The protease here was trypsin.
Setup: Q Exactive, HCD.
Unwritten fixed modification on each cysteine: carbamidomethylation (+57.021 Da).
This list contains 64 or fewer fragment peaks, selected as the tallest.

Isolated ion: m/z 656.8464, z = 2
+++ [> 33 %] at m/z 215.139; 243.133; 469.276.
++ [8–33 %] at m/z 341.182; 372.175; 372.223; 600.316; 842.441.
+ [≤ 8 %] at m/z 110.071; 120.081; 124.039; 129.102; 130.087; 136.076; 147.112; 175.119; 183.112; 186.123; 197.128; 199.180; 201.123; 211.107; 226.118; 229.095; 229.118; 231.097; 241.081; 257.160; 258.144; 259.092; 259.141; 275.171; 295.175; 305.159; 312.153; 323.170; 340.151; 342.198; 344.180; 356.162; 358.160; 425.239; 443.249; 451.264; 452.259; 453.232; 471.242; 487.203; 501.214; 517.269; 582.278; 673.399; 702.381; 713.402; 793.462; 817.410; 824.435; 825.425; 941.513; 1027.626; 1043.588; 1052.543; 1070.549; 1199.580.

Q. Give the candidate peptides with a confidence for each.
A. IEEVELMPPQK
Reliability: high
Alternatives: nothing close

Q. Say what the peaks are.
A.
- 129.102: y1-18
- 130.087: y1-17
- 147.112: y1
- 201.123: internal-EV-28
- 211.107: internal-EV-18
- 215.139: a2
- 226.118: internal-PQ
- 229.118: internal-EV
- 231.097: internal-EE-28
- 241.081: internal-EE-18
- 243.133: b2
- 257.160: y2-18
- 258.144: y2-17
- 259.092: internal-EE
- 275.171: y2
- 323.170: internal-PPQ
- 340.151: internal-EEV-18
- 344.180: a3
- 358.160: internal-EEV
- 372.175: b3
- 372.223: y3
- 443.249: a4
- 451.264: y4-18
- 453.232: b4-18
- 469.276: y4
- 471.242: b4
- 487.203: internal-EEVE
- 582.278: b5-18
- 600.316: y5
- 713.402: y6
- 824.435: y7-18
- 825.425: y7-17
- 842.441: y7
- 941.513: y8
- 1052.543: y9-18
- 1070.549: y9
- 1199.580: y10

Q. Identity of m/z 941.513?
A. The peak at m/z 941.513 comes from y8, that is, the last 8 residues (VELMPPQK), charge 1+.

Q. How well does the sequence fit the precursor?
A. Error +2.9 ppm vs. calculated m/z 656.8445.

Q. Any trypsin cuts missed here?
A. Count: 0.